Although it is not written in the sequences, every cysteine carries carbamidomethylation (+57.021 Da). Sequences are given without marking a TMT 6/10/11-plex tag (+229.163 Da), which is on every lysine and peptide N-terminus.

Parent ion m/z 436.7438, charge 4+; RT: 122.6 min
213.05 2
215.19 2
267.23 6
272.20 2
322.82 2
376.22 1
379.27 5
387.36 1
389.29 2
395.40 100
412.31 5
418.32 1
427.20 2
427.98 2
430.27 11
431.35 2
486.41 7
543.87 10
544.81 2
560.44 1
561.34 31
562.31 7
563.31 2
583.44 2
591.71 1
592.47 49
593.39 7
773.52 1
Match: ISMPDVDLHMK, very strong
Modified residues: only the fixed ones
Molecular formula: C71[13C]8H132N16[15N]2O21S2
Monoisotopic mass: 1742.9465 Da
Error: -0.2 ppm
Cleavages seen: 6 of 10
Protein match: Neuroblast differentiation-associated protein AHNAK (AHNAK, Q09666)
Position in protein: 946-956
Neutral mass: 1742.946 Da
Stretches of unproven order: I1-S2, V6-D7, H9-K11
Peak annotations:
322.82: y3 2+
379.27: y4 2+
486.41: y6 2+
543.87: y7 2+
592.47: y8 2+
395.40: y8 3+
430.27: b2
561.34: b3
412.31: b2-H2O
431.35: b2 isotope
562.31: b3 isotope

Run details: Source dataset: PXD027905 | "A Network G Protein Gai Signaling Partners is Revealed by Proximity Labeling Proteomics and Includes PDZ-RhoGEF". The sample was sourced from Homo sapiens. Protease: trypsin. Instrument and fragmentation method: Orbitrap Fusion, CID. Low-resolution MS/MS; allow 0.5 m/z on fragment masses.